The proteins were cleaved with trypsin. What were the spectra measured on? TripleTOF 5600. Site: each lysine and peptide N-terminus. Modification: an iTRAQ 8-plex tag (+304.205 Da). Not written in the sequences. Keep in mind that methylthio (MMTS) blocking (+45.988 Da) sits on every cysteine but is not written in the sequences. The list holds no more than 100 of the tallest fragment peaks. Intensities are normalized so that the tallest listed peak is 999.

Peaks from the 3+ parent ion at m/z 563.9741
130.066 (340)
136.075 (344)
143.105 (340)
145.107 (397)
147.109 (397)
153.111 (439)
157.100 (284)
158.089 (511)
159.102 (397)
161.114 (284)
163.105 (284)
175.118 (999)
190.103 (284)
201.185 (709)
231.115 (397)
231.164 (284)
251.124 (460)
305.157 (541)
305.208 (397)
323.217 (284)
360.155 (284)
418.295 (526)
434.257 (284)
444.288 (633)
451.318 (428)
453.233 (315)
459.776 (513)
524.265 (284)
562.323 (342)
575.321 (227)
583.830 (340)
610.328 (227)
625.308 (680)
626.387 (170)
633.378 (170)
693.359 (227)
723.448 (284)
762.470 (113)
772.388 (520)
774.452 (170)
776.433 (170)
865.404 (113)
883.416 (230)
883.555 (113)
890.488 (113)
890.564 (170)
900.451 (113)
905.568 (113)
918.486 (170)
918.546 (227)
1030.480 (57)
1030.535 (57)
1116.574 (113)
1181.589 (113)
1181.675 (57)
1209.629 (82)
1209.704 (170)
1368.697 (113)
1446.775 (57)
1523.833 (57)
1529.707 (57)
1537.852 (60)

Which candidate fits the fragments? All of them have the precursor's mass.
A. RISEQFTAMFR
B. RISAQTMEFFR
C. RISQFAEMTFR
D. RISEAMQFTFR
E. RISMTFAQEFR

Best fit: A

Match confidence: 99%
Interpreted peaks:
175.118  y1
231.164  b1 2+
305.157  y2-NH3
453.233  y3
459.776  b5 2+
524.265  y4
575.321  b7-NH3 2+
583.830  b7 2+
625.308  y5
772.388  y6
883.416  y7-NH3
900.451  y7
918.546  b5